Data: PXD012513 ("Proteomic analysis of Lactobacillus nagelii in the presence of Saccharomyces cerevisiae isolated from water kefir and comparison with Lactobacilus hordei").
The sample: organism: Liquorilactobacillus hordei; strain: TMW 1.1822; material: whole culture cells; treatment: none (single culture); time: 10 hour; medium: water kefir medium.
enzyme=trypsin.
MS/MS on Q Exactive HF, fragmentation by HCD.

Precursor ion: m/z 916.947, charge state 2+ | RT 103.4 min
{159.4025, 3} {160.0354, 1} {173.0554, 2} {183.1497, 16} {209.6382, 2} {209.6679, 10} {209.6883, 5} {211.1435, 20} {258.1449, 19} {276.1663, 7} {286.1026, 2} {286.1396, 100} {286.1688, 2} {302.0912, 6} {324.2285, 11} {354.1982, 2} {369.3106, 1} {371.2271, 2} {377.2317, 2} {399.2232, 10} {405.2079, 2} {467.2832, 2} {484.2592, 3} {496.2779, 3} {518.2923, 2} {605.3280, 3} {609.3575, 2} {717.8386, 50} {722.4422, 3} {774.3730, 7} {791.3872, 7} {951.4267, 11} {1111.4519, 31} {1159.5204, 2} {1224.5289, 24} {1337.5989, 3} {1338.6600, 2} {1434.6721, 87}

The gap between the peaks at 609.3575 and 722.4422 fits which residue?
Observed 113.0847, residue mass 113.0841, matched to leucine or isoleucine (L/I).

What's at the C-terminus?
It is arginine (R).

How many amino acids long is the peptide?
Its length is 16 residues.

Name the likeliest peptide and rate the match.
1) N[+0.9840]GLLPIIC[+57.0215]C[+57.0215]GESLETR (near certain, 98%)

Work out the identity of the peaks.
173.0554 [b2], 183.1497 [internal LP-CO], 211.1435 [internal LP], 258.1449 [a3], 276.1663 [y2], 286.1396 [b3], 324.2285 [internal LLP], 371.2271 [a4], 399.2232 [b4], 405.2079 [y3], 484.2592 [internal PIIC[+57.0215]], 496.2779 [b5], 518.2923 [y4], 605.3280 [y5], 609.3575 [b6], 717.8386 [y12^2], 722.4422 [b7], 774.3730 [y13^2], 791.3872 [y7], 951.4267 [y8], 1111.4519 [y9], 1224.5289 [y10], 1434.6721 [y12]

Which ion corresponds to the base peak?
For m/z 286.1396, the assignment is b3: the first 3 residues (NGL), charge 1+.